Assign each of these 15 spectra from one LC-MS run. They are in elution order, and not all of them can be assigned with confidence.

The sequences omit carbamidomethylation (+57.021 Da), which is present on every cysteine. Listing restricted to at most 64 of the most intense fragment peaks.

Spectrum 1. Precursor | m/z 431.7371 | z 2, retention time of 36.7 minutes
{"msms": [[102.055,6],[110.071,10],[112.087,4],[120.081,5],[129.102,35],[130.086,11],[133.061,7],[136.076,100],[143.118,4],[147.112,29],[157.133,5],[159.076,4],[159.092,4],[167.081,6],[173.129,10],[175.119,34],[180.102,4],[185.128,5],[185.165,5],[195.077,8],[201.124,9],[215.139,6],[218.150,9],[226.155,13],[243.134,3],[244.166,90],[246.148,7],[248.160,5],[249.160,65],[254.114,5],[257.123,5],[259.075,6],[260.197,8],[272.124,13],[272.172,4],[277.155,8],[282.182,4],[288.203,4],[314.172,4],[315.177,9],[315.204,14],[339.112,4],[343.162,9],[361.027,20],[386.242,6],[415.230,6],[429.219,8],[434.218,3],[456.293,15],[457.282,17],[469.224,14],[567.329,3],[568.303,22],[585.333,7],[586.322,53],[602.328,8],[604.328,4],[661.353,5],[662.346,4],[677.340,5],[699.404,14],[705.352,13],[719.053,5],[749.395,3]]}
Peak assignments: 147.11 [y1 +K] | 244.17 [y2 +P] | 315.20 [y3 +A] | 386.24 [y4 +A] | 457.28 [y5 +A] | 586.32 [y6 +E] | 699.40 [y7 +I] | 277.16 [b2 +YI] | 129.10 [y1-H2O] | 130.09 [y1-NH3] | 226.16 [y2-H2O] | 568.30 [y6-H2O] | 249.16 [a2] | 215.14 [internal-IE-CO] | 243.13 [internal-IE] | 254.11 [internal-EAA-H2O] | 272.12 [internal-EAA] | 314.17 [internal-IEA] | 343.16 [internal-EAAA] | 102.06 [imm E] | 136.08 [imm Y]
Sequences that fit: {"YIEAAAPK": "very strong"}
PTMs: none | Intensity explained: 63%

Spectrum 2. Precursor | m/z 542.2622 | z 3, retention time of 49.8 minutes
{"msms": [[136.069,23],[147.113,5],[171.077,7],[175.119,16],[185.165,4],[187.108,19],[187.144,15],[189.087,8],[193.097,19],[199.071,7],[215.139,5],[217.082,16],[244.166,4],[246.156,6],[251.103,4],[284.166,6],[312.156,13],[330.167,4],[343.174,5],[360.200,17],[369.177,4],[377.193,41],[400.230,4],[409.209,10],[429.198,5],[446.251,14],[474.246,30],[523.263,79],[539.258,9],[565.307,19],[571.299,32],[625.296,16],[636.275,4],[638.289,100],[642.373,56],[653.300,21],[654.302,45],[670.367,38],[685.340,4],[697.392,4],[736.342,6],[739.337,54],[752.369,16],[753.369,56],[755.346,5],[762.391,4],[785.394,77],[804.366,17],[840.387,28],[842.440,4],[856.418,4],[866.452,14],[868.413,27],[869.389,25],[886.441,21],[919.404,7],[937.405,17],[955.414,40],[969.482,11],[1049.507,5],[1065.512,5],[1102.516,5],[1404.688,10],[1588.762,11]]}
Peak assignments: 175.12 [y1 +R] | 246.16 [y2 +A] | 360.20 [y3 +N] | 523.26 [y4 +Y] | 638.29 [y5 +D] | 739.34 [y6 +T] | 840.39 [y7 +T] | 955.41 [y8 +D] | 1404.69 [y12] | 377.19 [b3 +GYR] | 474.25 [b4 +P] | 571.30 [b5 +P] | 670.37 [b6 +V] | 785.39 [b7 +D] | 886.44 [b8 +T] | 1102.52 [b10 +TD] | 343.17 [y3-NH3] | 937.41 [y8-H2O] | 969.48 [b9-H2O] | 193.10 [a2] | 446.25 [a4] | 642.37 [a6] | 189.09 [internal-DT-CO] | 199.07 [internal-DT-H2O] | 217.08 [internal-DT] | 312.16 [internal-PVD] | 409.21 [internal-PPVD]
Sequences that fit: {"GYRPPVDTTDYNAR": "very strong"}
PTMs: none | Intensity explained: 64%

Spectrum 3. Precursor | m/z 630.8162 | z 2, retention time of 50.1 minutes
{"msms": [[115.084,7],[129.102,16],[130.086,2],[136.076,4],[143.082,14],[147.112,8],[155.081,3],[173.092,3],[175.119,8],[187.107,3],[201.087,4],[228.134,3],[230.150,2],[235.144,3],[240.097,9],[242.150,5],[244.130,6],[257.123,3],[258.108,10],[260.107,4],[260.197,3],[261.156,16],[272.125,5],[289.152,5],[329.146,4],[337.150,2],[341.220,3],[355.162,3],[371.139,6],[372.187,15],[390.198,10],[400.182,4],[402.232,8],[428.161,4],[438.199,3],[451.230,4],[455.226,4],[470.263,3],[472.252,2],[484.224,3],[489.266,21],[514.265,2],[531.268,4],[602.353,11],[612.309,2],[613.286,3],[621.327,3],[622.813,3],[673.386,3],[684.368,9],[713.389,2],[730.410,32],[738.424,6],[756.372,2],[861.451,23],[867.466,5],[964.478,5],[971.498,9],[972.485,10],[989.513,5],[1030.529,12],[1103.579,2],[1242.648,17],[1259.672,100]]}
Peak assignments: 147.11 [y1 +K] | 261.16 [y2 +N] | 390.20 [y3 +E] | 489.27 [y4 +V] | 602.35 [y5 +I] | 673.39 [y6 +A] | 730.41 [y7 +G] | 861.45 [y8 +M] | 989.51 [y9 +Q] | 143.08 [b2 +AA] | 272.13 [b3 +E] | 400.18 [b4 +Q] | 129.10 [y1-H2O] | 130.09 [y1-NH3] | 372.19 [y3-H2O] | 713.39 [y7-NH3] | 971.50 [y9-H2O] | 972.49 [y9-NH3] | 244.13 [a3] | 242.15 [internal-GAI] | 260.11 [internal-MGA] | 329.15 [internal-AEQ] | 341.22 [internal-GAIV]
Sequences that fit: {"AAEQMGAIVENK": "very strong"}
PTMs: none | Intensity explained: 44%

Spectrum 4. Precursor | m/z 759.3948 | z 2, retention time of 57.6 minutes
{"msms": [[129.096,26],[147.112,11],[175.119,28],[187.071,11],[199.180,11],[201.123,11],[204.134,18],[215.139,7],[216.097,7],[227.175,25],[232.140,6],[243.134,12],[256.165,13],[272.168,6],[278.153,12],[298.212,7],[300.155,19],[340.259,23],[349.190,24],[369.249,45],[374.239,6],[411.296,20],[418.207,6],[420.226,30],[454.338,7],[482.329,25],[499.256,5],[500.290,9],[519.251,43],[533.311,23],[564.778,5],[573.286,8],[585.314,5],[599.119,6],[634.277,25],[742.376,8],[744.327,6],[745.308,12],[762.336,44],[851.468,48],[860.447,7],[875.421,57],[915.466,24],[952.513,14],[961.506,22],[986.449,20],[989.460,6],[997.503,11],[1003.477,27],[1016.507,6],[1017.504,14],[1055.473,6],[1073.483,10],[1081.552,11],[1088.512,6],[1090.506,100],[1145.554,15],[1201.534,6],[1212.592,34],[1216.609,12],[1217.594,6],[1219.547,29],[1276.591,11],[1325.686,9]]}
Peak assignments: 175.12 [y1 +R] | 272.17 [y2 +P] | 915.47 [y8] | 1016.51 [y9 +T] | 1276.59 [y11 +ME] | 1145.55 [b10] | 573.29 [b10++] | 851.47 [y8-CH4SO] | 952.51 [y9-CH4SO] | 1081.55 [y10-CH4SO] | 1212.59 [y11-CH4SO] | 585.31 [b5-H2O] | 564.78 [b10-NH3++]
Sequences that fit: {"KLMETPANLM[Oxidation]TPR": "strong"}
PTMs: oxidation on M10 | Intensity explained: 19%
Likely interfering peptide: ADLESQLQDTQDR [z=2] - 187.07 [b2] | 300.16 [b3] | 634.28 [y5] | 762.34 [y6] | 1003.48 [y8] | 1090.51 [y9] | 1219.55 [y10]

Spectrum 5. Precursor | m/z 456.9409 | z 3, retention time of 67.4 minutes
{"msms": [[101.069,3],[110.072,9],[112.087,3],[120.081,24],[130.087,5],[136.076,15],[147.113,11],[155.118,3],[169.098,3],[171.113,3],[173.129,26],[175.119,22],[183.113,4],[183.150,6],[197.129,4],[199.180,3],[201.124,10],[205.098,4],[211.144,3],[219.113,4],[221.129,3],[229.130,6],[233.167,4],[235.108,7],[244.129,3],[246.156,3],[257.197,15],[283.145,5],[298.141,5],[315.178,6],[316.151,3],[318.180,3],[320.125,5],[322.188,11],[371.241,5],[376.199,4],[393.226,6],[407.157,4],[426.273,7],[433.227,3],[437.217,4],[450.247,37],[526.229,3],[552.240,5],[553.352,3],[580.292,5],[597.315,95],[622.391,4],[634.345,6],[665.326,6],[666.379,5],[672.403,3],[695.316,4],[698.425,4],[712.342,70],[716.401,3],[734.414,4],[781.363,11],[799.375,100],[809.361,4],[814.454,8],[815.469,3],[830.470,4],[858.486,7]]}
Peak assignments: 147.11 [y1 +K] | 634.35 [y6] | 426.27 [b4] | 622.39 [b6 +PV] | 130.09 [y1-NH3]
Sequences that fit: {"KPSIPVIGSTLEK": "strong"}
PTMs: none | Intensity explained: 5%
Likely interfering peptide: LSDFGFAR [z=2] - 175.12 [y1] | 201.12 [b2] | 246.16 [y2] | 316.15 [b3] | 393.23 [y3] | 450.25 [y4] | 597.32 [y5] | 712.34 [y6] | 799.38 [y7]

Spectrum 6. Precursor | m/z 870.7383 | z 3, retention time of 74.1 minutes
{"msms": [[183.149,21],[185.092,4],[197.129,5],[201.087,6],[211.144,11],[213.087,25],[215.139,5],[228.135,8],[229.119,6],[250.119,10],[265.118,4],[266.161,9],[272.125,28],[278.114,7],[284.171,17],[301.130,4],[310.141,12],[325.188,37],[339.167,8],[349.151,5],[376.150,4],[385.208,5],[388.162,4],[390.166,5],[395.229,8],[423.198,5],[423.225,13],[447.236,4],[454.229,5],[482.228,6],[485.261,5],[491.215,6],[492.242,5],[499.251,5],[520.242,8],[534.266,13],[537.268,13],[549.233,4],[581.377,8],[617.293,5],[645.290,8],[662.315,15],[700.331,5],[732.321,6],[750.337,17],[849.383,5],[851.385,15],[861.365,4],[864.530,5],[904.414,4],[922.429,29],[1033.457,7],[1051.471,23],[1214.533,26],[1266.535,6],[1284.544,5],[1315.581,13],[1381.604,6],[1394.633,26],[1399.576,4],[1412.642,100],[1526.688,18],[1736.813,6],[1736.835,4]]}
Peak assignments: 284.17 [y2 +HK] | 447.24 [y3 +Y] | 534.27 [y4 +S] | 750.34 [y6 +SE] | 851.39 [y7 +T] | 922.43 [y8 +A] | 1051.47 [y9 +E] | 1214.53 [y10 +Y] | 1315.58 [y11 +T] | 1412.64 [y12 +P] | 1526.69 [y13 +N] | 1736.81 [y15 +PI] | 272.13 [b3 +AAE] | 385.21 [b4 +L] | 499.25 [b5 +N] | 662.32 [b6 +Y] | 266.16 [y2-H2O] | 904.41 [y8-H2O] | 1033.46 [y9-H2O] | 1394.63 [y12-H2O] | 482.23 [b5-NH3] | 645.29 [b6-NH3] | 183.15 [internal-PI-CO] | 185.09 [internal-PD-CO] | 201.09 [internal-AE] | 211.14 [internal-PI] | 213.09 [internal-PD] | 228.14 [internal-LN] | 250.12 [internal-NY-CO] | 265.12 [internal-TY] | 278.11 [internal-NY] | 301.13 [internal-YH] | 310.14 [internal-PDP] | 325.19 [internal-PIN] | 376.15 [internal-YPD] | 388.16 [internal-SYH] | 423.23 [internal-PDPI] | 491.22 [internal-PTYE] | 520.24 [internal-ELNY] | 537.27 [internal-PDPIN]
Sequences that fit: {"AAELNYPDPINPTYEATSESYHK": "very strong"}
PTMs: none | Intensity explained: 82%

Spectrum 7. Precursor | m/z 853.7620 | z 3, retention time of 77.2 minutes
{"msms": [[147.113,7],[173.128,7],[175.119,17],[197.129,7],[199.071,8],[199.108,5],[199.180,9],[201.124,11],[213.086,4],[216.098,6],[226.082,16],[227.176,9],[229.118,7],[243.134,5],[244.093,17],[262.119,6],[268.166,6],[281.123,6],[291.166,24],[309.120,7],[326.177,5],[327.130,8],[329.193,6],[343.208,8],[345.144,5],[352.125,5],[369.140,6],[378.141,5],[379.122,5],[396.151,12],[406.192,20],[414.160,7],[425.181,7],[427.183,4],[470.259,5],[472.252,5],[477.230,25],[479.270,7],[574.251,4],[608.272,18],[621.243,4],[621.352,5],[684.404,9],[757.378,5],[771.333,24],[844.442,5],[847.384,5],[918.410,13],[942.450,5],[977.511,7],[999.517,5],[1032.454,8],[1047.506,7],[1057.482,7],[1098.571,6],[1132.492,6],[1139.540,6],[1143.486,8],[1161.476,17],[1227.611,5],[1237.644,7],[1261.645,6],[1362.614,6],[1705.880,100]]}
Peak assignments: 175.12 [y1 +R] | 343.21 [y3 +PA] | 472.25 [y4 +E] | 757.38 [y7 +VAD] | 942.45 [y9 +NA] | 1057.48 [y10 +D] | 1227.61 [y12 +VA] | 197.13 [b2 +VP] | 1261.65 [b13] | 326.18 [y3-NH3] | 1047.51 [b11-H2O]
Sequences that fit: {"VPVENPASSPSPVAVADNAVADEPAR": "strong"}
PTMs: none | Intensity explained: 12%

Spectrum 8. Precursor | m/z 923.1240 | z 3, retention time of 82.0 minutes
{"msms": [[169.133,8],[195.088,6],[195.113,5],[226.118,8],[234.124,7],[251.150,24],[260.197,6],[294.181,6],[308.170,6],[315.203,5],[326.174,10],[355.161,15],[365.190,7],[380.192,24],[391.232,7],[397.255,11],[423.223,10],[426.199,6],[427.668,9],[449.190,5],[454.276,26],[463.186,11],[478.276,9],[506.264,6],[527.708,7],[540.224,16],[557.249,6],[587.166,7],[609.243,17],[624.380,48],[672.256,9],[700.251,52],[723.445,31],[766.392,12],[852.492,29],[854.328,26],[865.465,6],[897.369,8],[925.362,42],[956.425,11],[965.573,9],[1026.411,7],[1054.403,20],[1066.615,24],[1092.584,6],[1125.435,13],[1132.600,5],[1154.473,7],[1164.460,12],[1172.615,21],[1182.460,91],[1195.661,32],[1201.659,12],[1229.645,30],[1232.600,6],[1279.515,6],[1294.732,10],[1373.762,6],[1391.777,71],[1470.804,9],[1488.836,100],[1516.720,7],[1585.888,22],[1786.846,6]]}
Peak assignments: 260.20 [y2 +LK] | 397.26 [y3 +H] | 454.28 [y4 +G] | 624.38 [y6 +GI] | 723.45 [y7 +V] | 852.49 [y8 +E] | 965.57 [y9 +L] | 1066.62 [y10 +T] | 1195.66 [y11 +E] | 1294.73 [y12 +V] | 1391.78 [y13 +P] | 1488.84 [y14 +P] | 1585.89 [y15 +P] | 251.15 [b2 +LH] | 380.19 [b3 +E] | 540.22 [b4 +C] | 700.25 [b5 +C] | 854.33 [b7 +PG] | 427.67 [b7++] | 925.36 [b8 +A] | 463.19 [b8++] | 1054.40 [b9 +E] | 527.71 [b9++] | 1125.44 [b10 +A] | 1182.46 [b11 +G] | 1279.52 [b12 +P] | 1373.76 [y13-H2O] | 1164.46 [b11-H2O] | 672.26 [a5] | 897.37 [a8] | 1026.41 [a9] | 1154.47 [a11] | 195.09 [internal-GH] | 195.11 [internal-PP] | 226.12 [internal-PGA] | 294.18 [internal-PPV] | 308.17 [internal-IGH] | 355.16 [internal-PGAE] | 365.19 [internal-GIGH] | 391.23 [internal-PPPV] | 423.22 [internal-PPVE] | 426.20 [internal-PGAEA] | 587.17 [internal-HECC]
Sequences that fit: {"LHECCPGAEAGPPPVETLEVGIGHLK": "very strong"}
PTMs: only the fixed ones | Intensity explained: 81%

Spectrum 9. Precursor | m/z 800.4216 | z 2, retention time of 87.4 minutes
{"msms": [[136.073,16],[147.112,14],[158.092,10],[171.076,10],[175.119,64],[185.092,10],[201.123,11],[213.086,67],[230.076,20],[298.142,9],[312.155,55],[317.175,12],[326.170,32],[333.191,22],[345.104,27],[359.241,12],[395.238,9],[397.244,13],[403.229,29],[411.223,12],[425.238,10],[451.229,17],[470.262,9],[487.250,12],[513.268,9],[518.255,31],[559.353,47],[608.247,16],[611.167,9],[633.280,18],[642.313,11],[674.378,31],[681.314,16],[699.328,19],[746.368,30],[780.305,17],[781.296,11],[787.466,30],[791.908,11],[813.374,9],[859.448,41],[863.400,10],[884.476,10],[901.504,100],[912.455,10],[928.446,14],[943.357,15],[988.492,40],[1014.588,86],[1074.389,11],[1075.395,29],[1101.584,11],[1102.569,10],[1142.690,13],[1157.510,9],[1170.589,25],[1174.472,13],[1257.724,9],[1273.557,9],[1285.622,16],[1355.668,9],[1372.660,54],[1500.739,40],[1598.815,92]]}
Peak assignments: 175.12 [y1 +R] | 359.24 [y3 +IA] | 559.35 [y5 +SI] | 674.38 [y6 +D] | 787.47 [y7 +I] | 901.50 [y8 +N] | 1014.59 [y9 +L] | 1142.69 [y10 +K] | 1257.72 [y11 +D] | 171.08 [b2 +[Acetyl]-AG] | 699.33 [b7] | 813.37 [b8 +N] | 158.09 [y1-NH3] | 884.48 [y8-NH3] | 681.31 [b7-H2O] | 791.91 [p-NH3++] | 230.08 [internal-GGD] | 345.10 [internal-GGDD]
Sequences that fit: {"[Acetyl]-AGGDDKLNIDSIIAR": "very strong"}
PTMs: acetylation on the N-terminus | Intensity explained: 35%

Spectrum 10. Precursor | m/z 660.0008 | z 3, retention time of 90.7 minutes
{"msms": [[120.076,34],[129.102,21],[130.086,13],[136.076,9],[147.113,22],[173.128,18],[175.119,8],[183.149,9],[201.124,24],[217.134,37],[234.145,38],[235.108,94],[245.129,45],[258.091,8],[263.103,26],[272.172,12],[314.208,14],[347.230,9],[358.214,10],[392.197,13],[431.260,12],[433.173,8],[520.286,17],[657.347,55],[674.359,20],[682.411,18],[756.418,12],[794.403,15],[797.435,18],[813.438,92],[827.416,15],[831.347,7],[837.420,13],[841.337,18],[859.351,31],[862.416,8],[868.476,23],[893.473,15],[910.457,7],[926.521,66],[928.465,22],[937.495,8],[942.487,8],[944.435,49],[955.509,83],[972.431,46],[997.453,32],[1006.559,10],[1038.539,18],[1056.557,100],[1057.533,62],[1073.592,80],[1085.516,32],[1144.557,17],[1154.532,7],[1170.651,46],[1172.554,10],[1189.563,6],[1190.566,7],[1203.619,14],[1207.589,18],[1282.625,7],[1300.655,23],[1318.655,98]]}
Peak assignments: 175.12 [y1 +R] | 674.36 [y6] | 837.42 [y7 +Y] | 997.45 [y8 +C] | 1207.59 [y10 +PI] | 201.12 [b2 +VT] | 314.21 [b3 +I] | 1190.57 [y10-NH3] | 173.13 [a2] | 136.08 [imm Y]
Sequences that fit: {"VTISLPCPICYGSIQNR": "strong"}
PTMs: only the fixed ones | Intensity explained: 9%
Likely interfering peptide: FPFLGVHFTPR [z=2] - 245.13 [b2] | 272.17 [y2] | 392.20 [b3] | 520.29 [y4] | 657.35 [y5] | 756.42 [y6] | 813.44 [y7] | 926.52 [y8] | 1073.59 [y9] | 1170.65 [y10]

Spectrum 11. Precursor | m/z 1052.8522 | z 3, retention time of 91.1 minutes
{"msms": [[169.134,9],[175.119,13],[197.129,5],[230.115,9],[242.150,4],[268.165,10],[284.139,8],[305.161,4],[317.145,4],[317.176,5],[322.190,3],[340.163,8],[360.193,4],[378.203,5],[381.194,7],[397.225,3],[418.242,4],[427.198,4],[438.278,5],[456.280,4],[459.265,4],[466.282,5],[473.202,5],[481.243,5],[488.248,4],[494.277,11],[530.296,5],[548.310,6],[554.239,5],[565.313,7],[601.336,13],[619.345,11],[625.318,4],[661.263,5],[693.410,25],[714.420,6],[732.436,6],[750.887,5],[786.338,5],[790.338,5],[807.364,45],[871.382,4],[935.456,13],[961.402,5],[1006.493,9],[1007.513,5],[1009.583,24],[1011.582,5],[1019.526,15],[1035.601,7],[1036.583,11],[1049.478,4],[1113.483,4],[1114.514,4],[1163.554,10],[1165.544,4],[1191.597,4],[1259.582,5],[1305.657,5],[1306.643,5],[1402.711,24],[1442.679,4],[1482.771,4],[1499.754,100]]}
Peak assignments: 481.24 [y4] | 807.36 [y7 +PND] | 935.46 [y8 +K] | 1006.49 [y9 +A] | 1305.66 [y11 +WI] | 1402.71 [y12 +P] | 1499.75 [y13 +P] | 230.12 [b2 +TQ] | 317.15 [b3 +S] | 790.34 [y7-NH3] | 1306.64 [y23-NH3++] | 1113.48 [b10-NH3] | 268.17 [internal-PVA] | 340.16 [internal-PNQ] | 381.19 [internal-PPW] | 397.23 [internal-PWI] | 473.20 [internal-EM[Oxidation]PV] | 494.28 [internal-IPPW] | 565.31 [internal-PPWIA] | 693.41 [internal-PPWIAK]
Sequences that fit: {"TQSPNQMTIEM[Oxidation]PVAIPPWIAKPNDGNYK": "weak", "TQSPNQM[Oxidation]TIEMPVAIPPWIAKPNDGNYK": "very weak"}

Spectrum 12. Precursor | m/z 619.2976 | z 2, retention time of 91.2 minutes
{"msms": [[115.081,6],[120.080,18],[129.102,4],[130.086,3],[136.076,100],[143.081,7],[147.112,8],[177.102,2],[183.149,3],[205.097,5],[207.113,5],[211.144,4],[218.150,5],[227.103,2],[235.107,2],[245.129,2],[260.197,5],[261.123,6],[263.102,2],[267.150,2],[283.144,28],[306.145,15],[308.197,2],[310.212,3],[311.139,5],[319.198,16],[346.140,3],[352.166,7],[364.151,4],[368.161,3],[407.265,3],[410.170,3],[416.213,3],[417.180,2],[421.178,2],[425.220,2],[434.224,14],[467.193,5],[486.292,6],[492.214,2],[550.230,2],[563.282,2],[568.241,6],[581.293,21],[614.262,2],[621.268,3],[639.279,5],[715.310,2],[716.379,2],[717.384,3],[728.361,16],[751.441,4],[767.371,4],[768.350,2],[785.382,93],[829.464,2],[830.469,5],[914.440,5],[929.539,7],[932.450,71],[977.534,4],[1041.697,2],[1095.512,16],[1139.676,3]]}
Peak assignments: 147.11 [y1 +K] | 218.15 [y2 +A] | 319.20 [y3 +T] | 434.22 [y4 +D] | 581.29 [y5 +F] | 728.36 [y6 +F] | 785.38 [y7 +G] | 932.45 [y8 +F] | 1095.51 [y9 +Y] | 143.08 [b2 +AA] | 306.15 [b3 +Y] | 129.10 [y1-H2O] | 130.09 [y1-NH3] | 416.21 [y4-H2O] | 563.28 [y5-H2O] | 767.37 [y7-H2O] | 768.35 [y7-NH3] | 914.44 [y8-H2O] | 177.10 [internal-FG-CO] | 205.10 [internal-FG] | 207.11 [internal-AY-CO] | 235.11 [internal-AY] | 263.10 [internal-FD] | 283.14 [internal-YF-CO] | 311.14 [internal-YF] | 346.14 [internal-FDT-H2O] | 352.17 [internal-FGF] | 364.15 [internal-FDT] | 368.16 [internal-YFG] | 410.17 [internal-FFD] | 467.19 [internal-GFFD] | 120.08 [imm F] | 136.08 [imm Y]
Sequences that fit: {"AAYFGFFDTAK": "very strong"}
PTMs: none | Intensity explained: 83%

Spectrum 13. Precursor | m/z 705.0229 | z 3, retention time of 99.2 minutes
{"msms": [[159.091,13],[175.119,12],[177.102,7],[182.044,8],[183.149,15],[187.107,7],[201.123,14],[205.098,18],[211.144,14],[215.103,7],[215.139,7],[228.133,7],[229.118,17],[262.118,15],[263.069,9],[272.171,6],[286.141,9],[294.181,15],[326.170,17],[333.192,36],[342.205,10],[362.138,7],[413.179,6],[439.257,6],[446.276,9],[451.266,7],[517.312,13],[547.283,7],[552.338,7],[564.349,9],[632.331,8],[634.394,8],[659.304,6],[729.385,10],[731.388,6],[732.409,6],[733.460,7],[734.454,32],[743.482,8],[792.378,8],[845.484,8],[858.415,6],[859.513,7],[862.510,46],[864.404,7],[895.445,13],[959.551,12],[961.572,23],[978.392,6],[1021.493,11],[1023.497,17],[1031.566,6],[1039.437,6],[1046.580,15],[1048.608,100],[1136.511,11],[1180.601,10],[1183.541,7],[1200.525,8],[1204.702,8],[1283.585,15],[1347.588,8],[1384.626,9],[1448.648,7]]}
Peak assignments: 175.12 [y1 +R] | 547.28 [y4 +KED] | 1200.53 [y9] | 1347.59 [y10 +F] | 1448.65 [y11 +T] | 211.14 [b2 +IP] | 439.26 [b4 +ID] | 552.34 [b5 +L] | 729.39 [y6-CH4SO] | 1021.49 [y8-CH4SO] | 1283.59 [y10-CH4SO] | 183.15 [a2]
Sequences that fit: {"IPIDLLTFDYEVM[Oxidation]KEDR": "strong"}
PTMs: oxidation on M13 | Intensity explained: 15%

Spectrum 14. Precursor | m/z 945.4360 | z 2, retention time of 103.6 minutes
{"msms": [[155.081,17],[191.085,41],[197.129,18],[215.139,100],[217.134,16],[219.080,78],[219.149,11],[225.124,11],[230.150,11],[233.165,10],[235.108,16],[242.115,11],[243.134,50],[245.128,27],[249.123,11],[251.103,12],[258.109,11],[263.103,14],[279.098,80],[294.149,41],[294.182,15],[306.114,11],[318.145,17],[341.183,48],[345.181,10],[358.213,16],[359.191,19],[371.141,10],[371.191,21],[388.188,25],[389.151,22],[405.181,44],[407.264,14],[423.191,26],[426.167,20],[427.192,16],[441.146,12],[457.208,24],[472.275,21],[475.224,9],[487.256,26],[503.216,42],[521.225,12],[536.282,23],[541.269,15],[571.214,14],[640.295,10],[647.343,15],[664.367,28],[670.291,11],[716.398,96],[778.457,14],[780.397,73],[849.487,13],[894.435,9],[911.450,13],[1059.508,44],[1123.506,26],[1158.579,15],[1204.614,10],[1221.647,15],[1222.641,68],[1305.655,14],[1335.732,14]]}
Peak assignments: 294.15 [y2 +M[Oxidation]K] | 423.19 [y3 +E] | 780.40 [y6 +PFI] | 894.44 [y7 +N] | 1123.51 [y9 +DN] | 243.13 [b2 +EL] | 521.23 [b4 +YD] | 230.15 [y2-CH4SO] | 359.19 [y3-CH4SO] | 405.18 [y3-H2O] | 472.28 [y4-CH4SO] | 716.40 [y6-CH4SO] | 1059.51 [y9-CH4SO] | 1158.58 [y10-CH4SO] | 1305.66 [y11-CH4SO] | 225.12 [b2-H2O] | 388.19 [b3-H2O] | 503.22 [b4-H2O] | 215.14 [a2] | 358.21 [internal-PFI] | 426.17 [internal-YDF] | 487.26 [internal-PFIE]
Sequences that fit: {"ELYDFVDNNPFIEM[Oxidation]K": "very strong"}
PTMs: oxidation on M14 | Intensity explained: 46%

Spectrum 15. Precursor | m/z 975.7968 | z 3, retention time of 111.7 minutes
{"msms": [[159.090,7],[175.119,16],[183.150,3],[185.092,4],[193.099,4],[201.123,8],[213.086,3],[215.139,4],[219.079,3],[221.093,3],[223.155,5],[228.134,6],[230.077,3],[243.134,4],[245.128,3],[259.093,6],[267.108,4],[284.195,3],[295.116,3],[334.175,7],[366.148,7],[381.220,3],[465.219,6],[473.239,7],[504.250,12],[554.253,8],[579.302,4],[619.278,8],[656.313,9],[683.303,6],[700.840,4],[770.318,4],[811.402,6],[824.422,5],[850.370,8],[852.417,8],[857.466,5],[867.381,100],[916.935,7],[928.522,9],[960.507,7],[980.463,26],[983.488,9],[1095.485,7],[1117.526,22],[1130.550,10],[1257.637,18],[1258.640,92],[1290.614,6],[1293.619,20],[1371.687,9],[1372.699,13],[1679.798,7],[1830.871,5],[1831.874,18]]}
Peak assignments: 175.12 [y1 +R] | 554.25 [y4 +ESY] | 683.30 [y5 +E] | 770.32 [y6 +S] | 867.38 [y7 +P] | 980.46 [y8 +L] | 1117.53 [y9 +H] | 1831.87 [y15] | 334.18 [b3 +IGY] | 1679.80 [b14] | 473.24 [internal-PFLD]
Sequences that fit: {"IGYEEFFAHPFLDLEHLPSEESYR": "strong"}
PTMs: none | Intensity explained: 37%

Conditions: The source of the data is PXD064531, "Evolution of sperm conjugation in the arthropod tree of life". The study traces how sperm conjugation evolved across arthropods and uses comparative proteomics of spermatostyles (sperm conjugate structures) from true bugs to test for molecular convergence with beetles. Spermatostyles pooled from several males were prepared in two replicate samples per species, each split into four gel slices. Experimental condition: organism: Cuerna striata; material: spermatostyles (pooled from several males); extract: SDS-PAGE gel slice, in-gel tryptic digest; fraction: gel slice 2. Digestion was done with trypsin. Instrument of acquisition: Orbitrap Fusion Lumos.